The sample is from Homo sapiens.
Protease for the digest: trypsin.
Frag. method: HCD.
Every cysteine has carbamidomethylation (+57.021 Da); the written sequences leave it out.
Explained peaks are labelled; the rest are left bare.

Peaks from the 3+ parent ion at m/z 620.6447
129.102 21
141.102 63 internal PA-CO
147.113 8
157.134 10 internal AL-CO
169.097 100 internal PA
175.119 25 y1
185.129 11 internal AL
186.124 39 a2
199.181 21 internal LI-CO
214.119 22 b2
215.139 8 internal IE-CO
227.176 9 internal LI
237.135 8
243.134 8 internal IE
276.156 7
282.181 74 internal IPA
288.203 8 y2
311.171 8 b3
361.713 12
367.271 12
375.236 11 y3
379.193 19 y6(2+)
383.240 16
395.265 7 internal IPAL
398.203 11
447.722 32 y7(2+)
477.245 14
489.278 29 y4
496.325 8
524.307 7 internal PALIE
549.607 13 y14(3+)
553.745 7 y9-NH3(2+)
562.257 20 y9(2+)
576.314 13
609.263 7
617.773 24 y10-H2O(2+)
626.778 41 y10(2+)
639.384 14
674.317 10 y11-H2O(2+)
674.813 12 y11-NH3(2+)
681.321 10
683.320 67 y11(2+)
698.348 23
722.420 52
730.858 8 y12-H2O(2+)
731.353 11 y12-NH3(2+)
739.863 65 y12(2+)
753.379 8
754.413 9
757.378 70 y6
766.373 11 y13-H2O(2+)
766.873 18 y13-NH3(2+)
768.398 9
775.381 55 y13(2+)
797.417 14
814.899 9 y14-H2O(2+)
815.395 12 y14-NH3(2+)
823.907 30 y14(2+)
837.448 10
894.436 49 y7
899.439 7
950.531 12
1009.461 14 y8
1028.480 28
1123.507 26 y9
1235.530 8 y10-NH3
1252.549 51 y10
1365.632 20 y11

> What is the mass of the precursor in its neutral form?
Evaluating 3 × (m/z − 1.00728) gives 1858.912 Da.

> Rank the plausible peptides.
{"(+43.01)-GIPALIENDHHMNSIR": "firm, 99%"}